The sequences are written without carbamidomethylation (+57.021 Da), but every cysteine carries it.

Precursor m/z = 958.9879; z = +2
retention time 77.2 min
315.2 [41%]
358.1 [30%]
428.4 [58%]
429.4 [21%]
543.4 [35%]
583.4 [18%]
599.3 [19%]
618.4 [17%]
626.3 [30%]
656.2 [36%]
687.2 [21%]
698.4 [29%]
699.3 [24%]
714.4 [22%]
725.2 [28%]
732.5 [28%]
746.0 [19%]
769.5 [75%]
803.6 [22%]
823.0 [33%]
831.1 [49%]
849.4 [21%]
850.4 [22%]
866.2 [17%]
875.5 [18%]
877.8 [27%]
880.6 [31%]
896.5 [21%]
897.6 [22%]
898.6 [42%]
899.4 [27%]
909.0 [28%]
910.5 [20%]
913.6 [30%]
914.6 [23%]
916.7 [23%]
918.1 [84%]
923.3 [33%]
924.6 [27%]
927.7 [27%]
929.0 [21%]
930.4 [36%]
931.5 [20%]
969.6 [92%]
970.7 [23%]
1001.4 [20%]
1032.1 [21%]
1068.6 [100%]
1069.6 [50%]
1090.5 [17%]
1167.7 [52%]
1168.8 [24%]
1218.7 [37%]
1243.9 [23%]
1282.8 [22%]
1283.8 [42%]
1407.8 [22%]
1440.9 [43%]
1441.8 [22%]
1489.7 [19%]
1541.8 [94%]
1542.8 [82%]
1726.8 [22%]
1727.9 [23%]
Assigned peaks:
| m/z | ion |
|---|---|
| 315.2 | y3 |
| 428.4 | y4 |
| 543.4 | y5 |
| 769.5 | y7 |
| 898.6 | y8 |
| 969.6 | y9 |
| 1068.6 | y10 |
| 1167.7 | y11 |
| 1282.8 | y12 |
| 1440.9 | y14 |
| 1541.8 | y15 |
| 849.4 | b7 |
| 1489.7 | b13 |
| 358.1 | b2-H2O |
| 732.5 | b6-H2O |
| 930.4 | b8-H2O |
| 1001.4 | b9-H2O |
| 429.4 | y4 isotope |
| 931.5 | b8-H2O isotope |
| 970.7 | y9 isotope |
| 1069.6 | y10 isotope |
| 1168.8 | y11 isotope |
| 1441.8 | y14 isotope |
| 1542.8 | y15 isotope |
Top candidate: [Acetyl]-WM[Oxidation]TGTDVVAELLDLPAK
Chance of being right: 0.65
Close rivals: [Acetyl]-W[Oxidation]MTGTDVVAELLDLPAK [0.10]; anything else [0.25]
Too few site-determining ions to place the modification firmly.
Measured neutral mass: 1915.961 Da

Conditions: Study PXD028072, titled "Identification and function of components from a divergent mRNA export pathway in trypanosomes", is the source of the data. Taxonomy: Trypanosoma cruzi Dm28c. Conditions of this sample: strain: Dm28c; genotype: wild type. The proteins underwent trypsin digestion. Data were collected on LTQ Orbitrap XL ETD. Low-resolution MS/MS; allow 0.5 m/z on fragment masses.